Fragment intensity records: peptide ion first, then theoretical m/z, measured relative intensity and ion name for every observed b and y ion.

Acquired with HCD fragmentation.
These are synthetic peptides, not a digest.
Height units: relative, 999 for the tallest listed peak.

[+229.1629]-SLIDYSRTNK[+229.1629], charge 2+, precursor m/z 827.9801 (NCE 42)
317.202 939 b(1)
376.276 370 y(1)
430.286 729 b(2)
490.319 230 y(2)
499.285 490 y(6)^2
532.801 60 b(7)^2
543.370 260 b(3)
591.366 310 y(3)
658.397 999 b(4)
747.467 60 y(4)
821.461 170 b(5)
834.500 60 y(5)
908.493 90 b(6)
997.563 450 y(6)
1112.590 110 y(7)
1165.641 40 b(8)
1225.674 50 y(8)
1279.684 40 b(9)
1338.758 40 y(9)

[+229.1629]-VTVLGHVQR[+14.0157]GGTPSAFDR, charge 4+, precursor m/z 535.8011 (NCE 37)
175.119 669 y(1)
219.111 60 y(3)^2
329.239 240 b(1)
346.672 190 y(6)^2
418.763 210 b(6)^2
430.286 709 b(2)
437.214 200 y(3)
449.940 80 b(11)^3
481.248 360 y(13)^3
483.623 80 b(12)^3
500.255 100 y(14)^3
508.251 160 y(4)
529.355 929 b(3)
537.950 60 y(15)^3
595.283 360 y(5)
603.305 579 y(11)^2
642.439 230 b(4)
652.839 999 y(12)^2
674.407 270 b(11)^2
692.336 210 y(6)
699.460 819 b(5)
721.368 300 y(13)^2
724.930 200 b(12)^2
749.879 789 y(14)^2
806.421 190 y(15)^2
906.479 70 y(17)^2

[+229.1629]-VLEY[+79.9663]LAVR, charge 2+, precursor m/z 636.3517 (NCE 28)
175.119 999 y(1)
274.187 280 y(2)
329.239 709 b(1)
345.224 60 y(3)
442.323 160 b(2)
571.365 180 b(3)
701.338 170 y(5)
814.395 60 b(4)
830.381 70 y(6)
927.479 90 b(5)
943.465 390 y(7)
998.516 310 b(6)
1097.584 350 b(7)

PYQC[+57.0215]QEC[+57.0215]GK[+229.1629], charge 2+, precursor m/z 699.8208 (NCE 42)
261.123 470 b(2)
376.276 230 y(1)
389.182 240 b(3)
433.297 999 y(2)
593.328 889 y(3)
722.370 639 y(4)
850.429 280 y(5)
1010.460 380 y(6)

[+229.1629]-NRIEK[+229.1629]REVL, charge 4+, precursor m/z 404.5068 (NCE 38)
132.102 400 y(1)
231.170 120 y(2)
250.661 559 b(2)^2
307.203 120 b(3)^2
344.213 280 b(1)
367.238 400 b(5)^3
371.724 360 b(4)^2
372.571 80 y(7)^3
419.271 120 b(6)^3
437.290 360 y(5)^2
462.286 80 b(7)^3
501.811 999 y(6)^2
516.314 80 y(4)
550.353 80 b(5)^2
558.353 360 y(7)^2

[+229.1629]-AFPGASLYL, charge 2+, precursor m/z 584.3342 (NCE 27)
132.102 30 y(1)
295.165 519 y(2)
301.207 20 b(1)
408.249 20 y(3)
448.276 130 b(2)
602.350 40 b(4)
623.340 20 y(6)
673.387 130 b(5)
720.393 20 y(7)
760.419 589 b(6)
873.503 999 b(7)
1036.567 60 b(8)

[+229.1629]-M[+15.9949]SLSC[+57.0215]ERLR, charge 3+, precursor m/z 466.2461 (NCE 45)
175.119 999 y(1)
222.656 250 y(3)^2
287.177 70 y(4)^2
288.203 340 y(2)
367.192 80 y(5)^2
377.206 110 b(1)
410.708 90 y(6)^2
444.304 50 y(3)
464.238 120 b(2)
467.250 330 y(7)^2
510.766 200 y(8)^2
733.377 50 y(5)
820.409 60 y(6)
1020.526 20 y(8)